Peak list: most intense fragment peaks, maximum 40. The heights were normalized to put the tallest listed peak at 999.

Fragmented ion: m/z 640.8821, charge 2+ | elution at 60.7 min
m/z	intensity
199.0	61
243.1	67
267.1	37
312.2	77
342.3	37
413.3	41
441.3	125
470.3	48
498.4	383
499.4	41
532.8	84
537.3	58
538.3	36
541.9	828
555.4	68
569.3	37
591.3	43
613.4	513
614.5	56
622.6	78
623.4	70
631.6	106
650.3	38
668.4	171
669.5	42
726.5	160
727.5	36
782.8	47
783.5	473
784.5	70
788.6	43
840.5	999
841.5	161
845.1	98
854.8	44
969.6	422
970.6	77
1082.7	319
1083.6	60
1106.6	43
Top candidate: VVLEGGIDPLLR
Estimated probability: 99%
Modifications: none
Chemical formula: C58H101N15O17
Precursor mass error: -0.3 ppm
Measured neutral mass: 1279.750 Da
Interpreted peaks: 840.5 [y8], 541.9 [y10++], 613.4 [y5], 783.5 [y7], 969.6 [y9], 498.4 [y4 or b5], 1082.7 [y10], 668.4 [b7], 841.5 [y8 isotope], 726.5 [y6], 441.3 [b4], 631.6 [p-H2O++], 532.8 [y10-H2O++], 970.6 [y9 isotope], 312.2 [b3], 784.5 [y7 isotope], 555.4 [b6], 1083.6 [y10 isotope], 537.3 [b6-H2O], 614.5 [y5 isotope], 470.3 [a5], 591.3 [y11++], 1106.6 [b11], 669.5 [b7 isotope], 413.3 [a4], 650.3 [b7-H2O], 727.5 [y6 isotope]

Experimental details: The enzyme used for digestion was trypsin. Acquisition details: instrument LTQ Orbitrap Velos, fragmentation CID. The fragment scans are low resolution (about ±0.5 m/z).